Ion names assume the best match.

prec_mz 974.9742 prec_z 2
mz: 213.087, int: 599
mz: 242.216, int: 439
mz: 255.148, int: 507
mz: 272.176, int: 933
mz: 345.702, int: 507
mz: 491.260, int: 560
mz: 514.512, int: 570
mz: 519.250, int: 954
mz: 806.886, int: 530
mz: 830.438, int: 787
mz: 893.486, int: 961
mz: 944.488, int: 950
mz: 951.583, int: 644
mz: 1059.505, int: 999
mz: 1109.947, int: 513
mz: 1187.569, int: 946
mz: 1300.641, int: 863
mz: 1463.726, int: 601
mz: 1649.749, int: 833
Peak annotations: {"y10": 1059.505, "y9": 944.488, "y11": 1187.569, "a2": 272.176, "y12": 1300.641, "y15": 1649.749, "y8": 830.438, "y13": 1463.726, "y5": 491.260}
Proposed peptides:
- WLADYLQDNPIETSGAR, high
Intensity explained: 55%; Cleavages seen: 8 of 16; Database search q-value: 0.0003; Protein's organism: Mus musculus; Observed mass: 1947.934 Da

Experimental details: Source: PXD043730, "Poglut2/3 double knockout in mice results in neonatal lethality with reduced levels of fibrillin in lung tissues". The sample analysed here came from Mus musculus. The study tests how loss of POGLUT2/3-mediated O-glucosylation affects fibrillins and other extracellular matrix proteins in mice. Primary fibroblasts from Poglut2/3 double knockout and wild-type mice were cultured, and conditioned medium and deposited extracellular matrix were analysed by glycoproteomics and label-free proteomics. Digestion was done with trypsin. Acquisition details: instrument Q Exactive, fragmentation HCD.